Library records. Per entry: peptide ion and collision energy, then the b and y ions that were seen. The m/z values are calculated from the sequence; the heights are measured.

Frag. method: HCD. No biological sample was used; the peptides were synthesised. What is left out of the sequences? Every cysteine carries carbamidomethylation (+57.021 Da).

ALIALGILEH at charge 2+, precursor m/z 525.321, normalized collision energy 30
156.077|42 "y1"
185.128|100 "b2"
285.119|33 "y2"
298.213|66 "b3"
369.250|57 "b4"
398.203|29 "y3"
511.287|10 "y4"
568.309|78 "y5"
681.393|69 "y6"
752.430|100 "y7"
865.514|48 "y8"

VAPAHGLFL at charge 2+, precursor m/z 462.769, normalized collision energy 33
132.102|41 "y1"
171.113|49 "b2"
238.634|8 "b5++"
268.166|4 "b3"
279.170|36 "y2"
377.716|17 "y7++"
449.276|6 "y4"
476.262|100 "b5"
533.283|8 "b6"
586.335|27 "y5"
646.367|15 "b7"
657.372|10 "y6"
754.425|60 "y7"
793.436|5 "b8"
825.462|11 "y8"

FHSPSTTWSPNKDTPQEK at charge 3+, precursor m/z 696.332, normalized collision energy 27
147.113|7 "y1"
276.155|4 "y2"
285.135|71 "b2"
372.167|23 "b3"
472.717|2 "b8++"
501.267|7 "y4"
528.770|14 "y9++"
572.286|5 "y10++"
602.314|12 "y5"
665.325|6 "y11++"
717.341|6 "y6"
743.341|4 "b13++"
766.373|3 "y13++"
793.865|4 "b14++"
809.889|3 "y14++"
845.436|2 "y7"
858.415|53 "y15++"
901.931|100 "y16++"
906.421|2 "b16++"
944.426|3 "b8"
970.461|3 "y17++"
970.942|5 "b17++"
1031.458|4 "b9"
1056.532|11 "y9"
1143.564|8 "y10"
1329.643|3 "y11"

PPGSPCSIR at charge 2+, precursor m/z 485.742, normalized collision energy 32
175.119|10 "y1"
195.113|3 "b2"
252.134|1 "b3"
316.663|9 "y5++"
339.166|5 "b4"
360.179|4 "y6++"
375.235|2 "y3"
437.216|100 "y8++"
535.266|3 "y4"
632.318|30 "y5"
683.282|2 "b7"
719.350|12 "y6"
776.372|40 "y7"
796.366|1 "b8"
873.425|77 "y8"

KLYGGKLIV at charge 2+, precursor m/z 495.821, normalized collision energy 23
118.086|5 "y1"
231.170|18 "y2"
242.186|20 "b2"
344.254|2 "y3"
380.739|9 "b7++"
405.250|8 "b3"
437.281|100 "b8++"
462.271|2 "b4"
519.293|10 "b5"
529.371|2 "y5"
586.392|12 "y6"
647.388|12 "b6"
749.456|44 "y7"
760.472|19 "b7"
862.540|25 "y8"
873.556|6 "b8"

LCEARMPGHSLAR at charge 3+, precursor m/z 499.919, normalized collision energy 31
175.119|6 "y1"
274.122|8 "b2"
292.169|8 "y5++"
315.655|2 "b5++"
359.240|3 "y3"
369.206|3 "y7++"
446.272|18 "y4"
526.742|2 "b9++"
548.296|26 "y10++"
570.258|2 "b10++"
583.331|3 "y5"
612.817|73 "y11++"
630.303|3 "b5"
640.353|4 "y6"
692.832|100 "y12++"
737.405|7 "y7"
761.343|2 "b6"
868.446|2 "y8"
915.418|6 "b8"

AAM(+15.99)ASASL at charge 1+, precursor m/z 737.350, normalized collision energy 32
143.081|5 "b2"
219.134|9 "y2"
290.117|100 "b3"
361.154|39 "b4"
377.203|3 "y4"
448.186|36 "b5"
448.240|3 "y5"
519.223|14 "b6"
595.276|3 "y6"
606.255|7 "b7"

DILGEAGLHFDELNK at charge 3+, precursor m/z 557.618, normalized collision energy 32
147.113|21 "y1"
229.118|65 "b2"
261.156|25 "y2"
342.202|5 "b3"
374.240|8 "y3"
383.193|2 "y6++"
451.722|12 "y7++"
503.282|11 "y4"
508.264|4 "y8++"
528.266|1 "b5"
536.775|12 "y9++"
572.293|34 "y10++"
618.309|9 "y5"
636.815|12 "y11++"
656.325|6 "b7"
665.325|100 "y12++"
721.867|95 "y13++"
765.378|20 "y6"
902.437|30 "y7"
1015.521|4 "y8"
1072.542|12 "y9"
1143.579|7 "y10"
1297.606|7 "b12"